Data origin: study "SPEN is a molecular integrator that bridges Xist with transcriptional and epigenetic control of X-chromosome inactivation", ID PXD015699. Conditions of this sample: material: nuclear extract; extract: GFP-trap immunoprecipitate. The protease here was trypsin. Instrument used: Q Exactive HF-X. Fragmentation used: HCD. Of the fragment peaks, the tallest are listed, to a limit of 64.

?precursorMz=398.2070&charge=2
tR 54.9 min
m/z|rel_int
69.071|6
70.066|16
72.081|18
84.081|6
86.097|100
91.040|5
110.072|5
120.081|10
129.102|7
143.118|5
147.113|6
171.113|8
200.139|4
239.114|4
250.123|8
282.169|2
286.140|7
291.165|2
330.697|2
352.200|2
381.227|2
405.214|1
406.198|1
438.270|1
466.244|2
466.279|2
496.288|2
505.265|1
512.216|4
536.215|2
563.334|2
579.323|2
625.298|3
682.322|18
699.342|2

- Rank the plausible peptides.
  IGLDFCK
Certainty: almost certain, 99%

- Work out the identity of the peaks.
  147.11 (y1), 250.12 (y2), 512.22 (y4), 625.30 (y5), 682.32 (y6), 171.11 (b2), 129.10 (y1-H2O), 143.12 (a2), 286.14 (internal GLD), 84.08 (imm(K-NH3)), 86.10 (imm(L/I)), 120.08 (imm(F))

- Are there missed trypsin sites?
  Missed sites: 0.

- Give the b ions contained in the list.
  b2.